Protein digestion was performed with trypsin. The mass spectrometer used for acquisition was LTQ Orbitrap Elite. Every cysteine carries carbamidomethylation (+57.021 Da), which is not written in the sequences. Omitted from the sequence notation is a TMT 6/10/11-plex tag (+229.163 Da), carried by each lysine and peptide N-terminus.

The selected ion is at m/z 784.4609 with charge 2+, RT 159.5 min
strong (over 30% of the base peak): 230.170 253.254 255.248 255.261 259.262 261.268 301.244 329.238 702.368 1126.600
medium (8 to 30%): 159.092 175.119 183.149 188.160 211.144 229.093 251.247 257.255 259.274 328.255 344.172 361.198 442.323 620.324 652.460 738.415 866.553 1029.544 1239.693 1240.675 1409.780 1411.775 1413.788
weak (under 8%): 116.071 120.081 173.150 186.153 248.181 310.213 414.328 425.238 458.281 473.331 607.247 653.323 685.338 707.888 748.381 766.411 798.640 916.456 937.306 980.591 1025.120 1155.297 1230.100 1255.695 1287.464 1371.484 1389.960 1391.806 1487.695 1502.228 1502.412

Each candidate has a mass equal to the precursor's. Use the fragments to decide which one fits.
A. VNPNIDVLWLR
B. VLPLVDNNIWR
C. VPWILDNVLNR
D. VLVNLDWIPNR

B, VLPLVDNNIWR. b and y ions matched: 3 for A, 12 for B, 3 for C and 5 for D.

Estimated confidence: very high
Interpreted peaks:
159.092  imm W
175.119  y1
230.170  intact tag
301.244  a1
310.213  internal PLV
329.238  b1
344.172  y2-NH3
361.198  y2
414.328  a2
425.238  internal PLVD
442.323  b2
652.460  b4
653.323  internal PLVDNN
685.338  y5-NH3
702.368  y5
866.553  b6
916.456  y7
980.591  b7
1029.544  y8
1126.600  y9
1239.693  y10